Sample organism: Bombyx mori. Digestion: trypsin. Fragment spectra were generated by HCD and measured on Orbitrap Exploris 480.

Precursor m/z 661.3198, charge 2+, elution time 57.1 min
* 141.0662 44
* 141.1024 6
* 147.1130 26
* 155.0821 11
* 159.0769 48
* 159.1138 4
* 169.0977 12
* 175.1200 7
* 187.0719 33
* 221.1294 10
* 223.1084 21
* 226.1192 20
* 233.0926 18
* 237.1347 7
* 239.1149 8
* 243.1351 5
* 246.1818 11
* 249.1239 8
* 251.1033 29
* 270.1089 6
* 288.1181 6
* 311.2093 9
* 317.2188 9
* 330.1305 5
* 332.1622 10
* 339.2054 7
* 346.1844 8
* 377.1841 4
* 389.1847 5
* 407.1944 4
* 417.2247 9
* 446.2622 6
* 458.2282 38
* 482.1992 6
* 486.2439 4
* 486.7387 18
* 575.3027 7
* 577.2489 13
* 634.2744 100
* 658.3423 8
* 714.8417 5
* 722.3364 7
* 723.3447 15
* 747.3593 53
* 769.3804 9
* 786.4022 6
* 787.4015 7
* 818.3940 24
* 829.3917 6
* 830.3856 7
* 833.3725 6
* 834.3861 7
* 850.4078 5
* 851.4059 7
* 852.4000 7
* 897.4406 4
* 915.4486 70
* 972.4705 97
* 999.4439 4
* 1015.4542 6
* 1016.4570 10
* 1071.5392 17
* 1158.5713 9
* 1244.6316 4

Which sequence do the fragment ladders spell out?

The precursor is at m/z 661.3198, its charge is 2+, and its neutral mass is 1320.625 Da.

y fragments, read from the C-terminus, starting with one water and one proton (19.018):
y1 175.1200: +156.1022 = R
y 346.1844: +171.0644 = possibly G + N (order not shown)
y 417.2247: +71.0403 = A
y 577.2489: +160.0242 = C(+57.02)
y 634.2744: +57.0255 = G
y 747.3593: +113.0849 = L/I
y 818.3940: +71.0347 = A
y 915.4486: +97.0546 = P
y 972.4705: +57.0219 = G
y 1071.5392: +99.0687 = V
y 1158.5713: +87.0321 = S
Beyond the last y ion, up to the whole peptide (MH+): 163.06 = Y

Reading from the N-terminal end, the b series starts at a proton (1.007):
b2 251.1033: +250.0960 = possibly S + Y (order not shown)
b 407.1944: +156.0911 = possibly R, or G + V (order not shown)

Combined: YSVGPALGC[+57.0215]A[171.0644]R. These steps give only the mass of each gap. L stands for leucine or isoleucine, which have the same mass.

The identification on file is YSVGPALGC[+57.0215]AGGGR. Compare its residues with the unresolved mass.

171.0644: GGG, 171.064 by calculation
Whole peptide: calculated 1320.624 Da, measured 1320.625.

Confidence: secure
Marked peaks: 175.1200 y1, 346.1844 y4, 417.2247 y5, 577.2489 y6, 634.2744 y7, 747.3593 y8, 818.3940 y9, 915.4486 y10, 458.2282 y10++, 972.4705 y11, 486.7387 y11++, 1071.5392 y12, 1158.5713 y13, 251.1033 b2, 407.1944 b4, 233.0926 b2-H2O, 332.1622 b3-H2O, 389.1847 b4-H2O, 223.1084 a2, 141.1024 int. PA-CO, 155.0821 int. GP, 169.0977 int. PA, 226.1192 int. GPA, 339.2054 int. GPAL
Likely also present: GETFVHTNELQM[+15.9949]EEAVK, 3+, precursor 659.98. Ions: 147.1130 y1, 187.0719 b2, 246.1818 y2, 288.1181 b3, 317.2188 y3, 446.2622 y4, 575.3027 y5, 722.3364 y6, 1015.4542 b9